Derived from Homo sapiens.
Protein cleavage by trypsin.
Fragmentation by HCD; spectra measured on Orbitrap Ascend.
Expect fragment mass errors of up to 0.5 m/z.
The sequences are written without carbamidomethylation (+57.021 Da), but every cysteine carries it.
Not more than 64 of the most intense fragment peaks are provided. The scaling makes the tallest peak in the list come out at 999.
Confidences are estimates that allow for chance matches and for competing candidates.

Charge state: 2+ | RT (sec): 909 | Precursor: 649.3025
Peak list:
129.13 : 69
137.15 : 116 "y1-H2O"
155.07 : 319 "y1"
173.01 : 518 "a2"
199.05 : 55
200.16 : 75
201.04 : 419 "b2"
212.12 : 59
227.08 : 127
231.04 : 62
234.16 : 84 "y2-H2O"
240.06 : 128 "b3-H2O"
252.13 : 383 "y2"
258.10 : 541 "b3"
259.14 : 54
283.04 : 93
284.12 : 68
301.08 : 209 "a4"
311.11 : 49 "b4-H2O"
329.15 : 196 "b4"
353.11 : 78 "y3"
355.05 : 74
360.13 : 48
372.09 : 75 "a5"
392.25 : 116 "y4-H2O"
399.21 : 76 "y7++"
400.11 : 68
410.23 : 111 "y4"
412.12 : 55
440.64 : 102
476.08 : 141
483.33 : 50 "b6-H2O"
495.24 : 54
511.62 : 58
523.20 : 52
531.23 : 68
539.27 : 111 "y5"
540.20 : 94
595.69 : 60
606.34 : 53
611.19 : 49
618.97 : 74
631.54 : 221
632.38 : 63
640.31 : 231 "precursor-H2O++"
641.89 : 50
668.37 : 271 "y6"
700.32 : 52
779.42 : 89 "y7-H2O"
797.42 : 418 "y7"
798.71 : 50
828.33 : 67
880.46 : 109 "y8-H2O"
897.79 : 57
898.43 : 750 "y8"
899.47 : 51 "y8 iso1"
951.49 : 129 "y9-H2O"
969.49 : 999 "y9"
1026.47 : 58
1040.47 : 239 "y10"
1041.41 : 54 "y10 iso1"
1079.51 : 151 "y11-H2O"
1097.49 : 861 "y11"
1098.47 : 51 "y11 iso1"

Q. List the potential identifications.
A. AEGAATEEEGTPK(+8)
Reliability: 0.99

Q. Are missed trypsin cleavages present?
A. No missed cleavages.

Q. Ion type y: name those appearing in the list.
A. y1, y2, y3, y4, y5, y6, y7, y8, y9, y10 and y11.

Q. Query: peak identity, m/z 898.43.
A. m/z 898.43 is labelled y8, which refers to the last 8 residues (TEEEGTPK), charge 1+.

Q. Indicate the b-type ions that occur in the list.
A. b2, b3 and b4.